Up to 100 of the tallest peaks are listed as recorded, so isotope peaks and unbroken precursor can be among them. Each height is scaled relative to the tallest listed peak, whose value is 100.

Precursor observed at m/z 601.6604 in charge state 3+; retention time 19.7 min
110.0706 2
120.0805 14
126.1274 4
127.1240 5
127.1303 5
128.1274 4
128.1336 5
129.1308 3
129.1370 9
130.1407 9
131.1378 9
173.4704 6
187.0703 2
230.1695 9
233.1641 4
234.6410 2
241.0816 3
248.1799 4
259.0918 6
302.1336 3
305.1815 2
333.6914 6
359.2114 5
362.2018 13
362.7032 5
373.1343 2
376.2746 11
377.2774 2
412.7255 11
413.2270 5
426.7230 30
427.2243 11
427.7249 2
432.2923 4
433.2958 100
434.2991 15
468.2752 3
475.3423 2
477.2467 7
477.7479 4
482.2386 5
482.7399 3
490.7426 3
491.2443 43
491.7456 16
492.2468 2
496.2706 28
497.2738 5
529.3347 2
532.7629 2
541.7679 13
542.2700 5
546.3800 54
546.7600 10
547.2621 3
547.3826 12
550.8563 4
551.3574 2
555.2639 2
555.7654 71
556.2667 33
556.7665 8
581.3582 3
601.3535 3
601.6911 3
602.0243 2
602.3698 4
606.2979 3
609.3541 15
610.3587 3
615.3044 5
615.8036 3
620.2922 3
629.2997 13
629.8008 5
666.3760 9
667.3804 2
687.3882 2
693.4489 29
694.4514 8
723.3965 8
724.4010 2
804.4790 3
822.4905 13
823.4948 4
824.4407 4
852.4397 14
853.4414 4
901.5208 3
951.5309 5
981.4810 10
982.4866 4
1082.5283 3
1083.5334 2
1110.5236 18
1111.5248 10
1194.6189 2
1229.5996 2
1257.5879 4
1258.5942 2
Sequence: (+229.16)-EHLGGEEEFLGK(+229.16)
Certainty: 0.99
Elemental formula: C75[13C]8H129N17[15N]2O25
Calculated mass: 1801.9616 Da
Share of listed intensity explained: 88%
Cleavages seen: 11 of 11
Organism: Chaetomium thermophilum
Order not fixed by the main ion series: none
Assignments: 110.0706 immonium H; 120.0805 immonium F; 126.1274 tag reporter; 127.1240 tag reporter; 127.1303 tag reporter; 128.1274 tag reporter; 128.1336 tag reporter; 129.1308 tag reporter; 129.1370 tag reporter; 130.1407 tag reporter; 131.1378 tag reporter; 187.0703 internal GE; 230.1695 whole tag; 241.0816 internal EE-H2O; 259.0918 internal EE; 305.1815 b3^2; 333.6914 b4^2; 359.2114 b1; 362.2018 b5^2; 362.7032 b5^2 M+1; 373.1343 internal GGEE; 376.2746 y1; 377.2774 y1 M+1; 426.7230 b6^2; 427.2243 b6^2 M+1; 427.7249 b6^2 M+2; 433.2958 y2; 434.2991 y2 M+1; 468.2752 a2; 482.2386 b7-H2O^2; 482.7399 b7-H2O^2 M+1; 491.2443 b7^2; 491.7456 b7^2 M+1; 492.2468 b7^2 M+2; 496.2706 b2; 497.2738 b2 M+1; 546.3800 y3; 546.7600 b8-H2O^2; 547.2621 b8-H2O^2 M+1; 547.3826 y3 M+1; 555.7654 b8^2; 556.2667 b8^2 M+1; 556.7665 b8^2 M+2; 581.3582 a3; 609.3541 b3; 610.3587 b3 M+1; 620.2922 b9-H2O^2; 629.2997 b9^2; 629.8008 b9^2 M+1; 666.3760 b4; 667.3804 b4 M+1; 693.4489 y4; 694.4514 y4 M+1; 723.3965 b5; 724.4010 b5 M+1; 804.4790 y5-H2O; 822.4905 y5; 823.4948 y5 M+1; 824.4407 a6; 852.4397 b6; 853.4414 b6 M+1; 951.5309 y6; 981.4810 b7; 982.4866 b7 M+1; 1082.5283 a8; 1083.5334 a8 M+1; 1110.5236 b8; 1111.5248 b8 M+1; 1194.6189 y9; 1229.5996 a9; 1257.5879 b9; 1258.5942 b9 M+1

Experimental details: Biological source: Thermochaetoides thermophila. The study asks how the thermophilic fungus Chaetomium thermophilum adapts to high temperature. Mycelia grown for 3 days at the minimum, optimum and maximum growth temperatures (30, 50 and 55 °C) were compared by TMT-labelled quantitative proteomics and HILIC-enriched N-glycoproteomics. The proteins had been digested by trypsin. Spectra from Q Exactive Plus, fragmentation method HCD.